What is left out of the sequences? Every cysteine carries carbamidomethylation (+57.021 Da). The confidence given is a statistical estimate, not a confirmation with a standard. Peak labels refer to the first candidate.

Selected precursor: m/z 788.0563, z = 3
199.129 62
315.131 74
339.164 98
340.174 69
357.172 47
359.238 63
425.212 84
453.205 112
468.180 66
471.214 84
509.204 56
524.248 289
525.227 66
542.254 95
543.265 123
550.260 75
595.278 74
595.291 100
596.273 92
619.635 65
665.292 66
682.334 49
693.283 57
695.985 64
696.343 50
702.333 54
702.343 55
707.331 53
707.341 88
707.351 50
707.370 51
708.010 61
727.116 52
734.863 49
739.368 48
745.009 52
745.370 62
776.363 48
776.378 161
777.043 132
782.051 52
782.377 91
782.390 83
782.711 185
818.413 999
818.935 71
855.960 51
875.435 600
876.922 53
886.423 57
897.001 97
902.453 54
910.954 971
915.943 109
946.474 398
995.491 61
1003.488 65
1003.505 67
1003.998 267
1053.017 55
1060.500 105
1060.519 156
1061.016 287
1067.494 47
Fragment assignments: 946.474 is y(7), 818.413 is y(13)(2+), 875.435 is y(14)(2+), 910.954 is y(15)(2+), 1003.488 is y(17)(2+), 1060.519 is y(18)(2+), 707.341 is y(18)(3+), 357.172 is b(3), 471.214 is b(4), 542.254 is b(5), 595.291 is y(9)-17(2+), 902.453 is y(15)-17(2+), 339.164 is b(3)-18, 453.205 is b(4)-18, 524.248 is b(5)-18, 525.227 is b(5)-17, 595.278 is b(6)-18, 596.273 is b(6)-17, 782.051 is precursor-18(3+), 782.377 is precursor-17(3+), 782.390 is precursor-18(3+) isotope, 782.711 is precursor-17(3+) isotope, 1061.016 is y(18)(2+) isotope
Proposed sequence: ELNNAANPAFNLFWAGWDRR
Reliability: fairly high
Mods: none | Mass error: +2.9 ppm | Share of listed intensity explained: 63% | From protein: Protease 1 (P15636) | Organism: Achromobacter lyticus | Observed mass: 2361.147 Da | Cleavage: one end was not made by the enzyme

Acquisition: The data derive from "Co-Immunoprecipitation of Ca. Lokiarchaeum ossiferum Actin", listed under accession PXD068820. The sample was prepared from Candidatus Lokiarchaeum ossiferum. The sample: material: formaldehyde-crosslinked cell lysate; treatment: anti-Lokiactin antibody pull-down; extract: immunoprecipitation, on-bead digest. Digestion of the proteins employed trypsin. The peptides were measured on timsTOF HT.